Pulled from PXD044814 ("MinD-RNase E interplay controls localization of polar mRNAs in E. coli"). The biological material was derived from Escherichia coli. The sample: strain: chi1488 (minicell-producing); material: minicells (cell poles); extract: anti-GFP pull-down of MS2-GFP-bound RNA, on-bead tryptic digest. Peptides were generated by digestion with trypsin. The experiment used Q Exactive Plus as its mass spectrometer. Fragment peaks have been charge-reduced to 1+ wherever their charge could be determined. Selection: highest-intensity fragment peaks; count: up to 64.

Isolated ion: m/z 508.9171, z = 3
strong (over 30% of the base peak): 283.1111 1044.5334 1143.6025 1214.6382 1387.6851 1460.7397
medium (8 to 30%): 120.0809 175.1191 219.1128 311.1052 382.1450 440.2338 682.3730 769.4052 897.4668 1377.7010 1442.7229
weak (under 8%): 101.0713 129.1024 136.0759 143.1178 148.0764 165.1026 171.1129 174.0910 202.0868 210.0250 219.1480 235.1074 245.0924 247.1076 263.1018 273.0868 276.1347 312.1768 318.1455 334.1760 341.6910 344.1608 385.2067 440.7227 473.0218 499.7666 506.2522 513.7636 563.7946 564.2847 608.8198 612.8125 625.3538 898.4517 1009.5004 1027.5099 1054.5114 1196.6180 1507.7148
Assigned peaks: 175.1191: y1, 312.1768: y2, 440.2338: y3, 625.3538: y5, 682.3730: y6, 341.6910: y6++, 769.4052: y7, 385.2067: y7++, 897.4668: y8, 1044.5334: y9, 1143.6025: y10, 1214.6382: y11, 1377.7010: y12, 311.1052: b2, 382.1450: b3, 440.7227: y8-NH3++, 1027.5099: y9-NH3, 513.7636: y9-H2O++, 563.7946: y10-NH3++, 1196.6180: y11-H2O, 247.1076: b2-CH4SO, 318.1455: b3-CH4SO, 564.2847: b5-CH4SO, 283.1111: a2, 143.1178: int(AV-CO), 171.1129: int(AV), 235.1074: int(YA), 276.1347: int(FQ), 334.1760: int(YAV), 101.0713: immonium Q, 120.0809: immonium F, 136.0759: immonium Y
Rank 1: M(+15.99)YAVFQSGGKQHR
Confidence: 99%
Lower-ranked matches: n/a
PTMs: oxidation on M1
Chemical formula: C66H101N21O19S
Calculated monoisotopic mass: 1523.7303 Da
Mass error: -0.6 ppm
Share of listed intensity explained: 67%
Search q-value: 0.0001
Protein match: Large ribosomal subunit protein bL21 (rplU, P0AG49)
Neutral mass: 1523.729 Da
Stretches of unproven order: G9-K10